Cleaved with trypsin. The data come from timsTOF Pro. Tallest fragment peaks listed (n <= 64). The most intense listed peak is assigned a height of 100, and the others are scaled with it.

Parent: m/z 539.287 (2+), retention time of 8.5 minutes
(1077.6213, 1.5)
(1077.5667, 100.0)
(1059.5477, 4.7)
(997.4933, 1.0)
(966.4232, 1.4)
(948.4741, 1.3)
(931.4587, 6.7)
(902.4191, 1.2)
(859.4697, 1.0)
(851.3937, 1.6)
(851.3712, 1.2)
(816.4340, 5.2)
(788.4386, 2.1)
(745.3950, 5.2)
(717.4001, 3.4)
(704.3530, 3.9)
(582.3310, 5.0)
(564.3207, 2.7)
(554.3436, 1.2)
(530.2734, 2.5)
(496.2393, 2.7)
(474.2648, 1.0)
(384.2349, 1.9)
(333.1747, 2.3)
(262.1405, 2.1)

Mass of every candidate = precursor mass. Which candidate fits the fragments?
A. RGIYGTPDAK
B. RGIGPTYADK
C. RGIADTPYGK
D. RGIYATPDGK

Choose B, RGIGPTYADK. Series b and y, matched ions: 3 for A, 8 for B, 1 for C and 1 for D.

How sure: confident, 99%
Assignments: 262.14 (y2); 333.17 (y3); 384.23 (b4); 496.24 (y4); 530.27 (prec-H2O++); 564.32 (b6-H2O); 582.33 (b6); 717.40 (a7); 745.40 (b7); 788.44 (a8); 816.43 (b8); 931.46 (b9); 1077.57 (prec)